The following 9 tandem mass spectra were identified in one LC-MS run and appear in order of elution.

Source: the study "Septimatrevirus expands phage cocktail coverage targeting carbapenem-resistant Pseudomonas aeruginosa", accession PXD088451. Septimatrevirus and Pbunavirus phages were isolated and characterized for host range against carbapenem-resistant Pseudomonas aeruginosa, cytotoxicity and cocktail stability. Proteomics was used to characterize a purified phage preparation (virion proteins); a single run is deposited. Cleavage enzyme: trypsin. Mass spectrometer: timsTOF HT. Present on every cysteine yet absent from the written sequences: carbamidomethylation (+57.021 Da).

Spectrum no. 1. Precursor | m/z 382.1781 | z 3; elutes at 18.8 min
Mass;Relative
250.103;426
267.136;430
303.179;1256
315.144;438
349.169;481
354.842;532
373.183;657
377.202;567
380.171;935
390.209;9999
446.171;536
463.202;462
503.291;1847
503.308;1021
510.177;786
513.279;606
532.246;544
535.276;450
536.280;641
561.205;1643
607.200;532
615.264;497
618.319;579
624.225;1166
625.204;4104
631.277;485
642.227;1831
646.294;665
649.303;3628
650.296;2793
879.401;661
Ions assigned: y3 = 390.209 | b5-NH3 = 625.204 | y4 = 503.291 | b5 = 642.227 | y2 = 303.179 | b5-H2O = 624.225 | b3 = 380.171 | b4-NH3 = 510.177 | y7 = 879.401 | y3-NH3 = 373.183 | y5 = 618.319 | b4-CH4SO = 463.202
Top candidate: QHNM[+15.9949]DLSQR
Match confidence: 99%

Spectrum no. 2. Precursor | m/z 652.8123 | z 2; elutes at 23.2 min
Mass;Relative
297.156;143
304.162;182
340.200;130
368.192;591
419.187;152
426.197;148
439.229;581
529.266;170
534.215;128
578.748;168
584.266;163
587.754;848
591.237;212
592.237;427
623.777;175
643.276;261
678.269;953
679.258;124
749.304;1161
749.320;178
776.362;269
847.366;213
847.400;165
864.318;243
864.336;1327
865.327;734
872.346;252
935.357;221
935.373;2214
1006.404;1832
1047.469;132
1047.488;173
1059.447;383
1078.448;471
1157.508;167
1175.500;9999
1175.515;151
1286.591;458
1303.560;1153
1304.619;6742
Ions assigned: prec = 1304.619 | b10 = 1059.447 | y7 = 776.362 | b8 = 847.366 | b5 = 529.266 | y8 = 847.400 | y10 = 1047.469
Top candidate: KEAEACASPDVK
Match confidence: 90%
Further peaks fit a co-eluting peptide: GAPAAADASGDDER [z=2] - b4 = 297.156 | y2 = 304.162 | b5 = 368.192 | b6 = 439.229 | y4 = 534.215 | y5 = 591.237 | y6 = 678.269 | y7 = 749.304 | y8 = 864.336 | y9 = 935.373

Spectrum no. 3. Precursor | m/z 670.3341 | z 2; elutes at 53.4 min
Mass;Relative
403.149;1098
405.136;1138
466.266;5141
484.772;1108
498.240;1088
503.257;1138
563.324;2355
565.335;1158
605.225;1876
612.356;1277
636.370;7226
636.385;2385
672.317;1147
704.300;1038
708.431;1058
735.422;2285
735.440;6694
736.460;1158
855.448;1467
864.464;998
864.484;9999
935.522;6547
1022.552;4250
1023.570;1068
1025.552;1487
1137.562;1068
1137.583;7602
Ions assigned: y8 = 864.484 | y11 = 1137.583 | y6 = 636.370 | y7 = 735.440 | y9 = 935.522 | y4 = 466.266 | y10 = 1022.552 | b6 = 605.225 | y5 = 565.335 | internal-DSAE = 403.149
Top candidate: AMDSAEVAVYGVK
Match confidence: 99%

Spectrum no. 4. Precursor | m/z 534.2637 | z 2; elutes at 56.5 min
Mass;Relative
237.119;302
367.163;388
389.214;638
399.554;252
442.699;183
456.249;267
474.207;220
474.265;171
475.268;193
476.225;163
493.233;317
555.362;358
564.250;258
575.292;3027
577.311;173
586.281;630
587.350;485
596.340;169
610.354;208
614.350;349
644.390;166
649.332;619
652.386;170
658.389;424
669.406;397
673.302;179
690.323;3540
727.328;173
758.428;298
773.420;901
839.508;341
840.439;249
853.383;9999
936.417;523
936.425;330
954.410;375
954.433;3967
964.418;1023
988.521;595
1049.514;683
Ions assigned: y6 = 853.383 | y7 = 954.433 | y5 = 690.323 | y4 = 575.292 | y3 = 389.214 | y7-H2O = 936.417 | b4 = 493.233 | y5-NH3 = 673.302
Top candidate: LTYDWVDR
Match confidence: 99%

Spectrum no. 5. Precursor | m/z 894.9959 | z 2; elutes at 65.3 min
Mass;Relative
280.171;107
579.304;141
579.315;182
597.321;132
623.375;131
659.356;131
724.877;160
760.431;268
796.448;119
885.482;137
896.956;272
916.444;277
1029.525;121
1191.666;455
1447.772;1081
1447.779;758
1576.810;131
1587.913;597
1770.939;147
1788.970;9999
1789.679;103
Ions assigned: y13 = 1447.772 | y8 = 916.444 | b7 = 760.431 | b6 = 623.375 | y5 = 659.356 | y14 = 1576.810 | y9 = 1029.525
Top candidate: VLEPLAHIAADDQQLR
Match confidence: 90%

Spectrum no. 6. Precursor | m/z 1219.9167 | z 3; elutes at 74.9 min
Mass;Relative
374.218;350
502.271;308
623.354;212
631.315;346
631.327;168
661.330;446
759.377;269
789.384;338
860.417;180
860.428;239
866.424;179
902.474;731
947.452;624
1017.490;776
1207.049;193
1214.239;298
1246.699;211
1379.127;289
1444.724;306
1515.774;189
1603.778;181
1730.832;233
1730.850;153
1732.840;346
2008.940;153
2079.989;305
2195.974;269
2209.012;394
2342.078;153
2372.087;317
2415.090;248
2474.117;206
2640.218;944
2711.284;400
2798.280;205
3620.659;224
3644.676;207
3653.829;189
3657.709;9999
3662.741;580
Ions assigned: prec = 3657.709 | b24 = 2640.218 | b9 = 1017.490 | b8 = 902.474 | y8 = 947.452 | b6 = 661.330 | b25 = 2711.284 | y20 = 2209.012 | y3 = 374.218 | y5 = 631.315 | b7 = 789.384 | y21 = 2372.087 | y4 = 502.271 | y13 = 1444.724 | y19 = 2079.989 | prec-NH3 3+ = 1214.239 | b20-H2O = 2195.974 | y6 = 759.377 | b26 = 2798.280 | y14 = 1515.774 | y7 = 860.417 | y16 = 1730.850 | y18 = 2008.940 | b21 = 2342.078
Top candidate: AGQQLYQIDPATYEADYQSAQANLASTQEQAQR
Match confidence: 99%

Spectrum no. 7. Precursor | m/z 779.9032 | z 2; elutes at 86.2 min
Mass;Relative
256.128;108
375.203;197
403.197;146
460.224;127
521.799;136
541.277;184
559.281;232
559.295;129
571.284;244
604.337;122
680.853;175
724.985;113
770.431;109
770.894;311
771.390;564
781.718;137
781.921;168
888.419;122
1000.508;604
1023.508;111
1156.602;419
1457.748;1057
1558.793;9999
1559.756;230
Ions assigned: prec = 1558.793 | y13 = 1457.748 | y8 = 1000.508 | prec-NH3 2+ = 771.390 | y10 = 1156.602 | prec-H2O 2+ = 770.894 | b6 = 559.281 | a4 = 375.203 | b6-H2O = 541.277 | y12 2+ = 680.853 | b4 = 403.197 | b5 = 460.224 | b3 = 256.128
Top candidate: TPGFGVLDLSAYYR
Match confidence: 90%

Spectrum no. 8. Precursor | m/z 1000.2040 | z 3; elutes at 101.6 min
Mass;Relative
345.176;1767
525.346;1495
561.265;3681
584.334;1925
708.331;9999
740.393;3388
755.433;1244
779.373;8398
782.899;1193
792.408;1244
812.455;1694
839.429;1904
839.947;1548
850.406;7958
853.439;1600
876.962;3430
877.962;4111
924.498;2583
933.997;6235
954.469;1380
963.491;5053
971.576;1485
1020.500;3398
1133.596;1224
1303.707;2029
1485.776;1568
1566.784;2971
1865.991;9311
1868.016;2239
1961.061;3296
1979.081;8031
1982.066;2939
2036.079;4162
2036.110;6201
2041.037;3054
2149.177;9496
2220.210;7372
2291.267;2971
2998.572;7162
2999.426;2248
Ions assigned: y5 = 708.331 | b22 = 2149.177 | b19 = 1865.991 | y6 = 779.373 | b20 = 1979.081 | y7 = 850.406 | b23 = 2220.210 | prec = 2998.572 | y8 = 963.491 | b21 = 2036.079 | y4 = 561.265 | b18 2+ = 876.962 | y9 = 1020.500 | b20-H2O = 1961.061 | b24 = 2291.267 | b19-H2O 2+ = 924.498 | y12 = 1303.707 | b17-H2O 2+ = 839.429 | b8 = 812.455 | b17-NH3 2+ = 839.947 | y10 = 1133.596 | b16-H2O 2+ = 782.899
Top candidate: ALADEALKGDPAEVTTLGLLGIAAFEEQR
Match confidence: 90%

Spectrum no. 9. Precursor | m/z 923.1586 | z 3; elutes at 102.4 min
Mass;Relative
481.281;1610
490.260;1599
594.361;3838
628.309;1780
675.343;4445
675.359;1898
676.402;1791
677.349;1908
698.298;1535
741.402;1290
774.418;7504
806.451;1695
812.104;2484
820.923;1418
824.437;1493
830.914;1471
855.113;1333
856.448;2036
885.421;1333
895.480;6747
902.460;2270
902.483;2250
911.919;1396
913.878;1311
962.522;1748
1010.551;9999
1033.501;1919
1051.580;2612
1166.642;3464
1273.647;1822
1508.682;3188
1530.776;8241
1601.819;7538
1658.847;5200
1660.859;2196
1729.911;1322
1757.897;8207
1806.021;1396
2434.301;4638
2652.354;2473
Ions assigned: y10 = 1010.551 | b16 = 1530.776 | b19 = 1757.897 | b17 = 1601.819 | b8 = 774.418 | y9-H2O = 895.480 | b18 = 1658.847 | b26-H2O = 2434.301 | b7 = 675.343 | internal-PNVGLI = 594.361 | y12 = 1166.642 | b28 = 2652.354 | b10 = 902.483 | y17-NH3 = 1660.859 | b11 = 1033.501 | a19 = 1729.911
Top candidate: AVNYGAVVGAMGALQQAGVPNVGLITEAP
Match confidence: 90%